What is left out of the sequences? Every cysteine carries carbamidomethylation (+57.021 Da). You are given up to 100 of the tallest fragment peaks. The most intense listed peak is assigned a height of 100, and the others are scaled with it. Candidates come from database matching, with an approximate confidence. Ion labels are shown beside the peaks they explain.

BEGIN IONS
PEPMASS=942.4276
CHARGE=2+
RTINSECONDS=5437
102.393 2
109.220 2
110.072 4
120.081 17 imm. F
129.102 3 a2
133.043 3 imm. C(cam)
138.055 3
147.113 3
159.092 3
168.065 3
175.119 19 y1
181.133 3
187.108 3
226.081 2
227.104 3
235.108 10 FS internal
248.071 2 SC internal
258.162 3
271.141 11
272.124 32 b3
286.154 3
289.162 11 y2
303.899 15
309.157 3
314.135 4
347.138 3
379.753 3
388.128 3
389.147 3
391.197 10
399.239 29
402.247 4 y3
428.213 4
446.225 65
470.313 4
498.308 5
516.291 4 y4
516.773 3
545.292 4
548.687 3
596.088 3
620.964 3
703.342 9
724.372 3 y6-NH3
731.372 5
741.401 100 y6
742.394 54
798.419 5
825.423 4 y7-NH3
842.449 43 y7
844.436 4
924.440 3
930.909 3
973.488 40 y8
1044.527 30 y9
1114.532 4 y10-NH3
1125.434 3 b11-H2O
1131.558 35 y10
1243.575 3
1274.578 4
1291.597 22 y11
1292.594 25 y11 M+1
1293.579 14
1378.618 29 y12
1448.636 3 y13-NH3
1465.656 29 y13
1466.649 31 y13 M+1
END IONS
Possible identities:
1. VGN[Deamidated]FSSCSAMTPQNLNR (high, 98%)
PTMs: deamidation on N3; Chemical formula: C76H122N24O28S2; Theoretical neutral mass: 1882.8302 Da; Error: +5.6 ppm; Intensity explained: 61%; Protein: Keratin, type II cuticular Hb4 (KRT84, Q9NSB2); Position in protein: 14-30; Taxon: Homo sapiens; Order not fixed by the main ion series: V1-N3, P12-Q13

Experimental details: The sample was obtained from Homo sapiens. Conditions of this sample: material: stimulated saliva; extract: LysC and trypsin digest; method: nano-LC C18 reversed phase, Q Exactive HF, top12 DDA HCD. enzyme=trypsin. Tandem mass spectra were obtained by HCD.